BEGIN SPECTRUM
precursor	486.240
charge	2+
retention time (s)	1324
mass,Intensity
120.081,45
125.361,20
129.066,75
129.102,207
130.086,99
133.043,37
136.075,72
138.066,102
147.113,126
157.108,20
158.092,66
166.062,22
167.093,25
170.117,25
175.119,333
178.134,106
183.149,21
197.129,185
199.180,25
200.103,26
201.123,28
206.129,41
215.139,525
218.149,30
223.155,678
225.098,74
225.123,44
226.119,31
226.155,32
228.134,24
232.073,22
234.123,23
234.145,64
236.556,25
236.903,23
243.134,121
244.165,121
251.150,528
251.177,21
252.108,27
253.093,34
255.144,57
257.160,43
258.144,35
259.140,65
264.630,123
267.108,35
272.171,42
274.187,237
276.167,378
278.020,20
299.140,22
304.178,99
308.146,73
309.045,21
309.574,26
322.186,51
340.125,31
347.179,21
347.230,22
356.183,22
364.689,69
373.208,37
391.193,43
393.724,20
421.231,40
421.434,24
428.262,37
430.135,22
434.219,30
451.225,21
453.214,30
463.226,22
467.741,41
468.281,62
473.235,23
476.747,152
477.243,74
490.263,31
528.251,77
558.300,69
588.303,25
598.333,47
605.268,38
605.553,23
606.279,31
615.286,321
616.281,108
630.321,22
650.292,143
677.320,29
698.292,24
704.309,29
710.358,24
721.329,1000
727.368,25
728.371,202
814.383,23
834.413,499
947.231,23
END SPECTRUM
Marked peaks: 175.119 -> y1 +R; 274.187 -> y2 +V; 490.263 -> y4 +SE; 650.292 -> y5 +C(cam); 721.329 -> y6 +A; 834.413 -> y7 +L; 251.150 -> b2 +HL; 322.186 -> b3 +A; 698.292 -> b6 +C(cam)SE; 157.108 -> y1-H2O; 158.092 -> y1-NH3; 257.160 -> y2-NH3; 473.235 -> y4-NH3; 704.309 -> y6-NH3; 304.178 -> b3-H2O; 223.155 -> a2; 232.073 -> internal-AC(cam); 133.043 -> imm. C(cam)
Call: HLAC(cam)SEVR
Confidence in the match: almost certain, 99%
Mods: carbamidomethylation on C4
Chemical formula: C39H66N14O13S
Matched intensity: 42%
Backbone bonds with an ion: 6 of 7
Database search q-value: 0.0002
Protein match: Mitochondrial inner membrane protease ATP23 homolog (ATP23, Q9Y6H3)
Order taken from the database: S5-E6

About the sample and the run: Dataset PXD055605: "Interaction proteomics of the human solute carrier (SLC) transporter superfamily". Sample species: Homo sapiens. Sample details: strain: HEK 293 Jump In T-REx; material: cells; genotype: overexpression of strep-HA-tagged SLC15A3; treatment: doxycycline induction; dose: 1 µg/mL doxycycline; time: 24 h induction; medium: high-glucose DMEM with 10% FBS; extract: StrepTactin affinity purification. Cleavage enzyme: trypsin. Mass spectrometer Q Exactive, fragmentation HCD.